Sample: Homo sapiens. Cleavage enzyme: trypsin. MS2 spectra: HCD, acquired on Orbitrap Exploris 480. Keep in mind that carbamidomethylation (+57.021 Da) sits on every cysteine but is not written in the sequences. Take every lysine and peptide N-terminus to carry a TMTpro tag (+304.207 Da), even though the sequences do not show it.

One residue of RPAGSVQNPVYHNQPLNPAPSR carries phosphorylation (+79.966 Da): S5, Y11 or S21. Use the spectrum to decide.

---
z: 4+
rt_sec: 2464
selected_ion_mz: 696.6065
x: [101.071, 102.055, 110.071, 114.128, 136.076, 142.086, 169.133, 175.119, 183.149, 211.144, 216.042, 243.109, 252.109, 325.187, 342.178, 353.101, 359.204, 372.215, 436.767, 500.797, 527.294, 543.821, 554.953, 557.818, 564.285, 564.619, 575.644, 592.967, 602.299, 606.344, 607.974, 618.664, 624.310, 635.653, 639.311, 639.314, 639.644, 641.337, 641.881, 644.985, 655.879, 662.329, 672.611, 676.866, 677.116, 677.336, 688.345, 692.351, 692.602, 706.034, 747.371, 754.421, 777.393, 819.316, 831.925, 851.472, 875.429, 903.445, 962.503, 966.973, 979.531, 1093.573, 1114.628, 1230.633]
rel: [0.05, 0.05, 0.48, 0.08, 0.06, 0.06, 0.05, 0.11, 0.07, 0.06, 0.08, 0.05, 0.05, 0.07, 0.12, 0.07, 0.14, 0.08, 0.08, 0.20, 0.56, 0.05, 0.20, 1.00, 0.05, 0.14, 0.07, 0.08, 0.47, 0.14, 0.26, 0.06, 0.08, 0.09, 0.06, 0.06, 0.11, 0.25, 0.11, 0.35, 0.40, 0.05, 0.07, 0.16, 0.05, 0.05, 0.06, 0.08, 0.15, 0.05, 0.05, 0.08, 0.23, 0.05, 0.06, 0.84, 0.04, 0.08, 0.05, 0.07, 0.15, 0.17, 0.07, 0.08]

The position is Y11, as in RPAGSVQNPVY(ph)HNQPLNPAPSR. b7++ at 500.797, b8++ at 557.818 and b10++ at 655.879 will fit Y11 but will not fit S5. A modification at Y11 accounts for y5 at 527.294, b13+++ at 602.299 and y8 at 851.472, whereas one at S21 does not.

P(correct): 99%
Labelled peaks: 101.071 -> imm. Q | 110.071 -> imm. H | 136.076 -> imm. Y | 175.119 -> y1 | 183.149 -> internal PL-CO | 211.144 -> internal PL | 216.042 -> imm. Y(ph) | 243.109 -> internal QN | 252.109 -> internal HN | 325.187 -> internal PLN | 342.178 -> y3-NH3 | 359.204 -> y3 | 436.767 -> b6++ | 500.797 -> b7++ | 527.294 -> y5 | 557.818 -> b8++ | 564.285 -> b12+++ | 602.299 -> b13+++ | 606.344 -> b9++ | 624.310 -> y6-NH3 | 641.337 -> y6 | 644.985 -> b14+++ | 655.879 -> b10++ | 677.336 -> b15+++ | 692.351 -> parent-NH3++++ | 692.602 -> parent-NH3++++ isotope | 754.421 -> y7 | 777.393 -> b11++ | 819.316 -> internal PVY(ph)HNQ | 851.472 -> y8 | 962.503 -> y9-NH3 | 966.973 -> b14++ | 979.531 -> y9 | 1093.573 -> y10 | 1114.628 -> b8 | 1230.633 -> y11